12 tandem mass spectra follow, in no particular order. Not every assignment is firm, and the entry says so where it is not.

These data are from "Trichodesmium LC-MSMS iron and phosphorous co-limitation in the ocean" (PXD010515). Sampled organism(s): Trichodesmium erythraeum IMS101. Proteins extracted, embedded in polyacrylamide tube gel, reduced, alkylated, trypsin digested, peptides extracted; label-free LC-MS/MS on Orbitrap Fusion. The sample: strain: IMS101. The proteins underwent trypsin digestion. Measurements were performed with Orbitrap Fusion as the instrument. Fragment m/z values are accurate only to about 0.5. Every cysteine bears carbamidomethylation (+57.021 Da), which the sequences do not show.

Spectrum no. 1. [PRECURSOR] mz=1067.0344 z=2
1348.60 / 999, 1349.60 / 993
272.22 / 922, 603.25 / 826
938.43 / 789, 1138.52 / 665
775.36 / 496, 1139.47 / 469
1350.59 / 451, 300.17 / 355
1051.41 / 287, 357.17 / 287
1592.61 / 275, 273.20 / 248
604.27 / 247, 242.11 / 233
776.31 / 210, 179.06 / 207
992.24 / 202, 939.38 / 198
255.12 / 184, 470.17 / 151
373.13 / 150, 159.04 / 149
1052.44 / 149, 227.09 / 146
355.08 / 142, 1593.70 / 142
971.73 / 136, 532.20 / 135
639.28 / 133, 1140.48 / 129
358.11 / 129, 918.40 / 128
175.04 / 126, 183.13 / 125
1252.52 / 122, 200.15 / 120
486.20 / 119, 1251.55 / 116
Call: WILQDEPISIYGDAQQTR (0.99)
Chemical formula: C95H145N25O31 | Calculated monoisotopic mass: 2132.0538 Da | Precursor mass error: +0.2 ppm | Species: Trichodesmium erythraeum | Order not shown by the fragments: W1-I2, L3-Q4, D5-E6, G12-D13, Q15-T17
Matched peaks: {"175.04": "y1", "272.22": "a2", "300.17": "b2", "532.20": "y4", "603.25": "y5", "604.27": "y5 M+1", "639.28": "b5-NH3", "775.36": "y7", "776.31": "y7 M+1", "938.43": "y8", "939.38": "y8 M+1", "1051.41": "y9", "1052.44": "y9 M+1", "1138.52": "y10", "1139.47": "y10 M+1", "1251.55": "y11", "1348.60": "y12", "1349.60": "y12 M+1", "1592.61": "y14", "1593.70": "y14 M+1"}

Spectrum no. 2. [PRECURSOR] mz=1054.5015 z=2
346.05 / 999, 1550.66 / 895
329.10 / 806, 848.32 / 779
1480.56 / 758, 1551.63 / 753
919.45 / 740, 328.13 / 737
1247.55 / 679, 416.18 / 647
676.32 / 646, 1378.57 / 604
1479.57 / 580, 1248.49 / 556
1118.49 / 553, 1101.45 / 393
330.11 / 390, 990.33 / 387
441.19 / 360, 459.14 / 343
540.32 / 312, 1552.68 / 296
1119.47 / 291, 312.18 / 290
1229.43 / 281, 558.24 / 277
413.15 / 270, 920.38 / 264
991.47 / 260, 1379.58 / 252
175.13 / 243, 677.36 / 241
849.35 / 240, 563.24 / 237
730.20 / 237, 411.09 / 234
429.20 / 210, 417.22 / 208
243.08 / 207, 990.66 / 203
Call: ESELVATMEQAAGDLFSPGR (0.99)
Chemical formula: C89H142N24O33S | Calculated monoisotopic mass: 2106.9892 Da | Precursor mass error: -0.3 ppm | Species: Trichodesmium erythraeum | Order not shown by the fragments: E1-E3, Q10-A11, G13-D14, P18-G19
Matched peaks: {"175.13": "y1", "312.18": "y3-NH3", "328.13": "b3-H2O", "329.10": "y3", "346.05": "b3", "416.18": "y4", "417.22": "y4 M+1", "441.19": "b4-H2O", "459.14": "b4", "558.24": "b5", "563.24": "y5", "676.32": "y6", "677.36": "y6 M+1", "730.20": "b7", "848.32": "y8", "849.35": "y8 M+1", "919.45": "y9", "920.38": "y9 M+1", "990.33": "b9 or y10", "1101.45": "b10-NH3 or y11-NH3", "1118.49": "y11", "1119.47": "y11 M+1", "1229.43": "y12-H2O", "1247.55": "y12", "1248.49": "y12 M+1", "1378.57": "y13", "1379.58": "y13 M+1", "1479.57": "y14", "1550.66": "y15", "1551.63": "y15 M+1"}

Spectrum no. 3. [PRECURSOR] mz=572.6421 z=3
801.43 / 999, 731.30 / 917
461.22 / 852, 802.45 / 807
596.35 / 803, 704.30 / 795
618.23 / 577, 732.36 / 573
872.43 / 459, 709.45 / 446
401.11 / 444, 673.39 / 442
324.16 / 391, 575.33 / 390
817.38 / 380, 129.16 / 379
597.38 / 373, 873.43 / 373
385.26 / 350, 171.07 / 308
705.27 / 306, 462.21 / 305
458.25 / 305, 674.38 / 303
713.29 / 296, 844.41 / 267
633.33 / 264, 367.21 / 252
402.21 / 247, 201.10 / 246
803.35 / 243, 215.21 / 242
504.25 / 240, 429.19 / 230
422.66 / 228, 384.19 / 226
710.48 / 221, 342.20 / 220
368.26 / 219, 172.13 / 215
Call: M[+15.9949]ADLGGGLLAGAVLSAQR (0.90)
Chemical formula: C72H126N22O24S | Calculated monoisotopic mass: 1714.9036 Da | Precursor mass error: +0.5 ppm | Species: Trichodesmium erythraeum | Order not shown by the fragments: M1-G5, G11-A12, V13-L14, S15-R18
Matched peaks: {"201.10": "b2-H2O", "422.66": "b9++", "429.19": "b4-H2O", "458.25": "b10++", "461.22": "y4", "462.21": "y4 M+1", "504.25": "b5", "618.23": "b7", "673.39": "y6", "713.29": "b8-H2O", "731.30": "b8", "801.43": "y8", "844.41": "b9", "872.43": "y9"}

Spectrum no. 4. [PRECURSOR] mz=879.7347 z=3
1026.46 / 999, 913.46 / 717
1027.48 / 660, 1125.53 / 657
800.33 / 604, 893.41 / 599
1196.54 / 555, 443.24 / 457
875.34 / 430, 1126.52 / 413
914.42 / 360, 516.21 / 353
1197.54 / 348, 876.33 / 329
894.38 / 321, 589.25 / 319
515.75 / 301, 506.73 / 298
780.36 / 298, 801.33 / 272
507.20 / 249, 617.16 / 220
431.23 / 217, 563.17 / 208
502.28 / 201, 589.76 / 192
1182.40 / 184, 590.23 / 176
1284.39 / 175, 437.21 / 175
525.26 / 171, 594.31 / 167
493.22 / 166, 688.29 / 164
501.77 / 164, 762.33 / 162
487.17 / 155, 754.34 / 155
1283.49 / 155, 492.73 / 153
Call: EGIHTQNIHFITDQDTYESNM[+15.9949]K (0.90)
Chemical formula: C112H169N31O41S | Calculated monoisotopic mass: 2636.1813 Da | Precursor mass error: +0.4 ppm | Species: Trichodesmium erythraeum | Order not shown by the fragments: E1-H4, T5-N7, T12-D13, D15-K22
Matched peaks: {"431.23": "b11+++", "437.21": "b4", "502.28": "y8++", "516.21": "b9++", "589.25": "b10++", "754.34": "b13++", "762.33": "b7-H2O", "780.36": "b7", "875.34": "b15++ or b8-H2O", "893.41": "b8", "894.38": "b8 M+1"}

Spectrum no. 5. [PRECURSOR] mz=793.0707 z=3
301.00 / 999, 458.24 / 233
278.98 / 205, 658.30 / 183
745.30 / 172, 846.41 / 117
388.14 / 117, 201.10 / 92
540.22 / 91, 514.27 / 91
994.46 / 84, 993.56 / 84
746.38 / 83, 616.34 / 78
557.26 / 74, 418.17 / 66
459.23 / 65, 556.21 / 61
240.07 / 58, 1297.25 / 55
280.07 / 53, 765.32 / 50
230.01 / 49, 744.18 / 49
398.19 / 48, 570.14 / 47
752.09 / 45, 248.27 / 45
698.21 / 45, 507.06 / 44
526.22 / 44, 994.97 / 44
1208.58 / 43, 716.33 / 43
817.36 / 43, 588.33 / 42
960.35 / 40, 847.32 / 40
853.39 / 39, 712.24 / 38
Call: DIEQAINCLIDVFTSAEPITK (0.90)
Chemical formula: C104H169N25O36S | Calculated monoisotopic mass: 2376.1883 Da | Precursor mass error: +0.8 ppm | Species: Trichodesmium erythraeum | Order not shown by the fragments: D1-A5, I6-V12, A16-E17, P18-K21
Matched peaks: {"201.10": "a2", "458.24": "y4", "459.23": "y4 M+1", "540.22": "b5-NH3", "557.26": "b5", "658.30": "y6", "745.30": "y7", "746.38": "y7 M+1", "817.36": "b14++", "846.41": "y8", "847.32": "y8 M+1", "960.35": "b17++", "993.56": "y9"}

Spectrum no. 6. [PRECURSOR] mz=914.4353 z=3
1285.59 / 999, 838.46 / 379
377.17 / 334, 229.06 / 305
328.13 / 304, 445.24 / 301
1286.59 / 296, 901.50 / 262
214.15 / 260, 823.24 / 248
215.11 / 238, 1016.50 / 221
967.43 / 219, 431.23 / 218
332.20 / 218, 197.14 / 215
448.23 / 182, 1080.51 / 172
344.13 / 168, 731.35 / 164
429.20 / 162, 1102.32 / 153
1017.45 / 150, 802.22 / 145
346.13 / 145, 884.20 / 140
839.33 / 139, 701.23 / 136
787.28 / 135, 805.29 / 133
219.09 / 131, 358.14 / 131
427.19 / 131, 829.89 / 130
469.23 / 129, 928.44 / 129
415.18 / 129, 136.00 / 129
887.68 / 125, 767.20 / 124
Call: VNYAGSSGSPTGVNTNNFAIDEVVEIS (0.60) or another sequence or form (0.40)
Matched peaks: {"136.00": "immonium Y", "197.14": "b2-NH3", "214.15": "b2", "219.09": "y2", "377.17": "b3", "429.20": "y4-H2O", "431.23": "b4-NH3", "448.23": "b4", "805.29": "b9-H2O", "823.24": "b9", "884.20": "b18++", "967.43": "b20-H2O++"}

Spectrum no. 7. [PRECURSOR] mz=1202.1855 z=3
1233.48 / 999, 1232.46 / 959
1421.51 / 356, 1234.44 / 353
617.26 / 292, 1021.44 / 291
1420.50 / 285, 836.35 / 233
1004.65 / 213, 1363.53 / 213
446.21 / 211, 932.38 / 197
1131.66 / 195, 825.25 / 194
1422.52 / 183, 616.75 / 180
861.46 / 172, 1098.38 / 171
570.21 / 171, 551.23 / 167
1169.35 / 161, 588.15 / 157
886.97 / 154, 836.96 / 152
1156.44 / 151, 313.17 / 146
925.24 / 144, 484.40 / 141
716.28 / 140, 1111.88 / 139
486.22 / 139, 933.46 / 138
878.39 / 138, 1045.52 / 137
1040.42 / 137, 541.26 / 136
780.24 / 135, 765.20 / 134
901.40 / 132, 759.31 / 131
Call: EAGDDEAHPMDEDFIQALSLGMPNCGGMGIGVDR (0.90)
Chemical formula: C148H230N42O55S4 | Calculated monoisotopic mass: 3603.5375 Da | Precursor mass error: -0.8 ppm | Species: Trichodesmium erythraeum | Order not shown by the fragments: E1-E6, A7-H8, P9-F14, Q16-L20, P23-N24, G26-I30, G31-R34
Matched peaks: {"446.21": "y4", "541.26": "y5-H2O", "616.75": "y12++", "617.26": "b6", "780.24": "b14++", "825.25": "b8", "836.96": "b15++", "861.46": "y9", "1021.44": "y10", "1232.46": "y12", "1363.53": "y13", "1420.50": "y14"}

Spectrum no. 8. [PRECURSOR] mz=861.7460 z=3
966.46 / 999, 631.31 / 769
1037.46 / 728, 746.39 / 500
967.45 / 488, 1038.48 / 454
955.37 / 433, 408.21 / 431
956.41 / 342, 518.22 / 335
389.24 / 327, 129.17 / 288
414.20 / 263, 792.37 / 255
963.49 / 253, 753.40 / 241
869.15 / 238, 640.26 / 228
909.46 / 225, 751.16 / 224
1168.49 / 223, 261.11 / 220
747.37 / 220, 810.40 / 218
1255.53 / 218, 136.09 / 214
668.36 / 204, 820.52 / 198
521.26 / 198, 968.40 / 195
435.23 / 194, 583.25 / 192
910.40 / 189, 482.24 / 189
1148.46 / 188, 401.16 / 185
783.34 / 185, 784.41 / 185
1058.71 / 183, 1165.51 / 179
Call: GAGEVLLTSMDADGTQAGYDLELTR (0.90)
Chemical formula: C108H175N29O42S | Calculated monoisotopic mass: 2582.2170 Da | Precursor mass error: -0.3 ppm | Species: Trichodesmium erythraeum | Order not shown by the fragments: G1-A2, G3-V5, T8-T15, L23-R25
Matched peaks: {"129.17": "b2", "136.09": "immonium Y", "389.24": "y3", "414.20": "b5", "518.22": "y4", "583.25": "y10++", "631.31": "y5", "640.26": "b7", "746.39": "y6", "747.37": "y6 M+1", "810.40": "b9-H2O", "909.46": "y7", "963.49": "y18-H2O++", "966.46": "y8", "967.45": "y8 M+1", "1037.46": "y9", "1038.48": "y9 M+1", "1148.46": "y10-NH3", "1165.51": "y10"}

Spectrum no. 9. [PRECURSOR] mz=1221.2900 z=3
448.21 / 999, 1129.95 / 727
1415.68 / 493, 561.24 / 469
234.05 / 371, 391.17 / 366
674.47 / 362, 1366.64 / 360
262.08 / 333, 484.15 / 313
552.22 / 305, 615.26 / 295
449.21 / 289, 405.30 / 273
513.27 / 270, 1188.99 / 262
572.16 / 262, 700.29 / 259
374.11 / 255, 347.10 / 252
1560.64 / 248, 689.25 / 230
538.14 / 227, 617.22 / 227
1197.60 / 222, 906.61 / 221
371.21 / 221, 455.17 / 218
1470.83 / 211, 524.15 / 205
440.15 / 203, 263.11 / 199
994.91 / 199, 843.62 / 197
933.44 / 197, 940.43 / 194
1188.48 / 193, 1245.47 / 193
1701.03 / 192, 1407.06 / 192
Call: NFNGIMGVVSLASLPEDLRDTINSANSGDILGPFK (0.90)
Chemical formula: C160H257N43O53S | Calculated monoisotopic mass: 3660.8458 Da | Precursor mass error: +0.7 ppm | Species: Trichodesmium erythraeum | Order not shown by the fragments: N1-F2, N3-L14, P15-A25, S27-D29, P33-K35
Matched peaks: {"234.05": "a2", "262.08": "b2", "374.11": "y3-NH3", "391.17": "y3", "448.21": "y4", "449.21": "y4 M+1", "524.15": "y10++", "561.24": "y5", "674.47": "y6", "933.44": "y9", "1129.95": "y21++", "1188.48": "y12-NH3", "1415.68": "y27++ or y14-NH3", "1701.03": "y33++"}

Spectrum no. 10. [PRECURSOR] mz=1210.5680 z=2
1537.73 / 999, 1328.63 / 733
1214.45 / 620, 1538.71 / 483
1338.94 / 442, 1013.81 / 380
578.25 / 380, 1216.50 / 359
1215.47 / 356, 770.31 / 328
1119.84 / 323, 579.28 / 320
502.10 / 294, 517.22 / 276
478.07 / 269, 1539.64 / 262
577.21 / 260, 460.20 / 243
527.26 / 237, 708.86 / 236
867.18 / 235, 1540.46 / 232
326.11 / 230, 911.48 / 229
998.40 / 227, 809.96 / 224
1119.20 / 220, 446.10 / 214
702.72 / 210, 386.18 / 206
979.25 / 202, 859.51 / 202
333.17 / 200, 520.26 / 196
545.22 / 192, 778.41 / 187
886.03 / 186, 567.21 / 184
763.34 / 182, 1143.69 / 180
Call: ELGSGM[+15.9949]EYPILSEGYSLTSNTR (0.60) or another sequence or form (0.40)
Matched peaks: {"460.20": "y4-NH3", "578.25": "y5", "778.41": "y7", "998.40": "y9", "1214.45": "y11", "1215.47": "y11 M+1", "1537.73": "y14", "1538.71": "y14 M+1"}

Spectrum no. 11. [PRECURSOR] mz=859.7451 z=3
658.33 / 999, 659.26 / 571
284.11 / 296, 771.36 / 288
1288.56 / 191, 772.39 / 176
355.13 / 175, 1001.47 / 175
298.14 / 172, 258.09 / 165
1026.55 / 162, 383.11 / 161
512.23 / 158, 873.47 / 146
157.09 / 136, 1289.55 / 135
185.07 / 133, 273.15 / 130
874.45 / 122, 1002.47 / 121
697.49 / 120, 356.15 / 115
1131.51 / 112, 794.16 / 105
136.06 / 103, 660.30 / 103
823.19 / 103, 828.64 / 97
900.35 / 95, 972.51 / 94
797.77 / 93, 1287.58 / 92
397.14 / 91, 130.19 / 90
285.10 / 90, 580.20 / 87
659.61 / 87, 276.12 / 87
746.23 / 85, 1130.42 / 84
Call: ALIYNDDQGTDIQETEIPADVEK (0.90)
Chemical formula: C110H173N27O44 | Calculated monoisotopic mass: 2576.2130 Da | Precursor mass error: +0.2 ppm | Species: Trichodesmium erythraeum | Order not shown by the fragments: A1-L2, Y4-Q8, T10-Q13, P18-V21, E22-K23
Matched peaks: {"136.06": "immonium Y", "157.09": "a2", "185.07": "b2", "258.09": "y2-H2O", "276.12": "y2", "298.14": "b3", "658.33": "y6", "771.36": "y7", "772.39": "y7 M+1", "794.16": "y14++", "823.19": "y15++", "900.35": "y8", "1001.47": "y9", "1002.47": "y9 M+1", "1130.42": "y10", "1131.51": "y20-H2O++"}

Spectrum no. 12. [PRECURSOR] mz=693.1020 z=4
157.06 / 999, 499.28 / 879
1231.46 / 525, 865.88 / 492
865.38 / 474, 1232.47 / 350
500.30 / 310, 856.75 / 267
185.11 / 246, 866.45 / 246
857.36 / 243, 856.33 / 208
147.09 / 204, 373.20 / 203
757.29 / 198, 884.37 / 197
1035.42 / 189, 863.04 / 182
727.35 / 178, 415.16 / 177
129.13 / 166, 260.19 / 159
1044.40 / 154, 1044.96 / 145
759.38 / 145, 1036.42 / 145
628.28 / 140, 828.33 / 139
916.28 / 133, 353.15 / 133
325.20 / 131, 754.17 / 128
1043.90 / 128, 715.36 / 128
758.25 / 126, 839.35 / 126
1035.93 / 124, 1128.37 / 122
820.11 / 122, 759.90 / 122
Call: AIEGGVYNHVPDDGREFVVTDPAAIK (0.90)
Chemical formula: C123H189N33O40 | Calculated monoisotopic mass: 2768.3770 Da | Precursor mass error: +0.7 ppm | Species: Trichodesmium erythraeum | Order not shown by the fragments: A1-I2, E3-V10, P11-D12, D13-V19, T20-D21, P22-A24
Matched peaks: {"129.13": "y1-H2O", "147.09": "y1", "157.06": "a2", "185.11": "b2", "260.19": "y2", "353.15": "b4-H2O", "499.28": "y5", "500.30": "y5 M+1", "715.36": "y7", "759.38": "y14++", "865.88": "y16++"}